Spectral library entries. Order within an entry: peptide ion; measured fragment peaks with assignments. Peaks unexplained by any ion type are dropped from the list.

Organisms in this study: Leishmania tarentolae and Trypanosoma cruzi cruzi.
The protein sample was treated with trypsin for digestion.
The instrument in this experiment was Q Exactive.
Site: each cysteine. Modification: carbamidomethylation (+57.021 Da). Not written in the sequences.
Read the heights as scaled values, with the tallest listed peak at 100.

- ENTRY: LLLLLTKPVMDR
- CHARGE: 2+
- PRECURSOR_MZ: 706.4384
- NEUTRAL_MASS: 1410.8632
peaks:
175.119; 36 y1
199.180; 51 a2
227.175; 100 b2
230.148; 20 TK internal
340.258; 92 b3
425.349; 19 a4
453.339; 26 b4
536.810; 33 y9++
593.355; 33 y10++
617.300; 94 y5
745.401; 45 y6
846.449; 90 y7
959.531; 55 y8
1072.607; 53 y9
1185.693; 31 y10
Estimated confidence: secure

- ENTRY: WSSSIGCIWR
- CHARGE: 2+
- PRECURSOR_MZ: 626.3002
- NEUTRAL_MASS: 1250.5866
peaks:
159.091; 100 immonium W
361.198; 19 y2
691.330; 61 y5
891.439; 23 y7
978.475; 42 y8
1065.502; 28 y9
1066.507; 31 y9 iso1
Estimated confidence: secure

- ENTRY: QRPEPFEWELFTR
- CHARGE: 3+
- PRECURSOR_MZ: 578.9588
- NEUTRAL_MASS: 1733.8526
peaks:
120.081; 40 immonium F
158.092; 3 y1-NH3
159.092; 100 immonium W
175.119; 25 y1
199.107; 4 PE-CO internal
217.134; 10 PF-CO internal
227.102; 6 PE internal
245.128; 7 PF internal
259.141; 10 y2-NH3
267.155; 3 b2-H2O
268.140; 15 b2-NH3
276.167; 17 y2
277.118; 3 FE internal
285.167; 18 b2
288.134; 6 EW-CO internal
295.655; 3 b5-H2O++
298.118; 7 EW-H2O internal
304.661; 9 b5++
316.130; 11 EW internal
324.156; 6 PEP internal
374.170; 9 EPF internal
406.207; 6 y3-NH3
417.709; 4 y6-NH3++
423.235; 47 y3
483.268; 7 a4
494.239; 8 b4-NH3
511.263; 51 b4
536.320; 79 y4
591.289; 5 b5-NH3
600.270; 3 PEPFE internal
608.317; 13 b5
647.352; 10 y5-H2O
665.363; 60 y5
727.389; 18 a6
738.357; 4 b6-NH3
755.385; 33 b6
851.443; 57 y6
856.432; 15 a7
866.412; 3 b7-H2O
867.403; 7 b7-NH3
884.427; 56 b7
962.476; 8 y7-H2O
980.484; 18 y7
1127.551; 4 y8
1199.556; 6 b9
Estimated confidence: secure